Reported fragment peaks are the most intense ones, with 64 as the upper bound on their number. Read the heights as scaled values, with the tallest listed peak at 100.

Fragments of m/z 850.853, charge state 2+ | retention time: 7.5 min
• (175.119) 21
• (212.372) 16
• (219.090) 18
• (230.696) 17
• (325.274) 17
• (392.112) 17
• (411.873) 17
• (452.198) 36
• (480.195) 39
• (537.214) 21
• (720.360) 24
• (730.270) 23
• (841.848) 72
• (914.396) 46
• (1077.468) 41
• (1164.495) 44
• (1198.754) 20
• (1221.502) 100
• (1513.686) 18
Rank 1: GGGGGGHGSYGSGSSSGGYR
Certainty: 0.90
Modified residues: none
Theoretical neutral mass: 1699.6935 Da
Bonds covered: 5 of 19
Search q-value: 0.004
Protein: Keratin, type II cytoskeletal 1 (KRT1, P04264)
Organism: Homo sapiens
Residues the ladder does not order: G1-H7, G11-Y19
Fragment matches: 175.119 -> y1+, 452.198 -> a7+, 480.195 -> b7+, 537.214 -> b8+, 841.848 -> precursor-H2O++, 914.396 -> y10+, 1077.468 -> y11+, 1164.495 -> y12+, 1221.502 -> y13+

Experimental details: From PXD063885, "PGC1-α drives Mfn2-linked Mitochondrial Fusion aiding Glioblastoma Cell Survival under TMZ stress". This sample is of Homo sapiens origin. Digested with trypsin. Instrument: Orbitrap Exploris 240 (fragmentation by HCD).